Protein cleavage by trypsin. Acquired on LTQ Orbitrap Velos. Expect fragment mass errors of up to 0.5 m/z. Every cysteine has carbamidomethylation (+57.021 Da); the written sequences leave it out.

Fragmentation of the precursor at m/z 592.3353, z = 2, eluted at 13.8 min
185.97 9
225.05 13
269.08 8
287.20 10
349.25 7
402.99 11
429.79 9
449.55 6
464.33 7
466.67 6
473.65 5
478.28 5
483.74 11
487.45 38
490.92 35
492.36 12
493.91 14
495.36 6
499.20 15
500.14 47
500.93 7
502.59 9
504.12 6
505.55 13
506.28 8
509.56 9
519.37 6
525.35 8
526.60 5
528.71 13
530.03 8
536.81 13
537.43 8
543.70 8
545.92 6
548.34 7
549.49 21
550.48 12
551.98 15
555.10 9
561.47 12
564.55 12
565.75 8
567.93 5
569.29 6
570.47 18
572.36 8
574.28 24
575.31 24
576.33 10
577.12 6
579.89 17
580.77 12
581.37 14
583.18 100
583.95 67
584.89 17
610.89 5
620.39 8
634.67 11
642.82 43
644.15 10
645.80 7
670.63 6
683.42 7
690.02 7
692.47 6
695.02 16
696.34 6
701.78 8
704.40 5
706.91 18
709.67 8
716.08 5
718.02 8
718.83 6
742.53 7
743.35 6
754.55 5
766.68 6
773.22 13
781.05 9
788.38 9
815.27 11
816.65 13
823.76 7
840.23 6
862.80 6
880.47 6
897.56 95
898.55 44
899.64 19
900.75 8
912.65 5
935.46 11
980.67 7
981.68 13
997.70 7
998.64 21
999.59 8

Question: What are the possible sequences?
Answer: GKTPGQIVMPR - confident, 98%

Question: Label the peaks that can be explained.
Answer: b2 = 185.97, b3-18 = 269.08, b3 = 287.20, y9-18(2+) = 490.92, y9(2+) = 500.14, b6 = 569.29, precursor-18(2+) = 583.18, y8-17 = 880.47, y8 = 897.56, y8 iso1 = 898.55, b9 = 912.65, y9-18 = 980.67, y9 = 998.64, y9 iso1 = 999.59

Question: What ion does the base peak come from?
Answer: The peak at m/z 583.18 is the ion precursor-18(2+), which here means the whole peptide after loss of water.

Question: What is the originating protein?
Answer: Inosine triphosphate pyrophosphatase (Itpa, D3ZW55), residues 134 to 144.

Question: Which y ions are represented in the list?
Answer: y8 and y9.